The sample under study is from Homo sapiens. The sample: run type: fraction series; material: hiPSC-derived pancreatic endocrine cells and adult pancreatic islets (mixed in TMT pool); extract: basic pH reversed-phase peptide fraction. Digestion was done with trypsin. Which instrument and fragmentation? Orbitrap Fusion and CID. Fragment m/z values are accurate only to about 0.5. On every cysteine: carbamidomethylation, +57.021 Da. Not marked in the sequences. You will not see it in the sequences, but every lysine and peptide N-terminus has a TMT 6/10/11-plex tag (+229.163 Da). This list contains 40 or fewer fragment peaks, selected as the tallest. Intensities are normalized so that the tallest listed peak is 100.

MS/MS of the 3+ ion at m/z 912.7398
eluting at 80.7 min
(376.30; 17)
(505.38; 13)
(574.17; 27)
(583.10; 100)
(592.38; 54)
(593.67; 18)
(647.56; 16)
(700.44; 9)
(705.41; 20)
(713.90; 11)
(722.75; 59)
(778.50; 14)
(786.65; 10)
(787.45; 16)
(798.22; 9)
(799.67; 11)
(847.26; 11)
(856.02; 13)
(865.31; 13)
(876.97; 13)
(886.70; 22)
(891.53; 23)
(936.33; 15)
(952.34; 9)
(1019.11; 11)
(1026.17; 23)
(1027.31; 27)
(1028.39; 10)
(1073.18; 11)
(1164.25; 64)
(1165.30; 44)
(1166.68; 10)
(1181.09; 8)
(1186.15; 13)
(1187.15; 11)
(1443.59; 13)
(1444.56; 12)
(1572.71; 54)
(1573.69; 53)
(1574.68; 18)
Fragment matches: y(1) = 376.30; y(2) = 505.38; y(3) = 592.38; y(4) = 705.41; y(5) = 865.31; y(6) = 952.34; y(8) = 1164.25; y(8)²⁺ = 583.10; y(9)²⁺ = 647.56; y(12)²⁺ = 856.02; y(15)²⁺ = 1027.31; b(4) = 798.22; b(9) = 1443.59; b(9)²⁺ = 722.75; b(10) = 1572.71; b(10)²⁺ = 786.65; b(13)²⁺ = 936.33; b(15)²⁺ = 1073.18; y(8) isotope = 1165.30; b(9) isotope = 1444.56; b(10) isotope = 1573.69
Peptide call: FM(ox)CNLDCQEEPDSCISEK - very strong, 99%
Elemental formula: C106[13C]8H180N26[15N]2O41S4 | Calculated monoisotopic mass: 2735.1953 Da | Bond coverage: 11 of 17 | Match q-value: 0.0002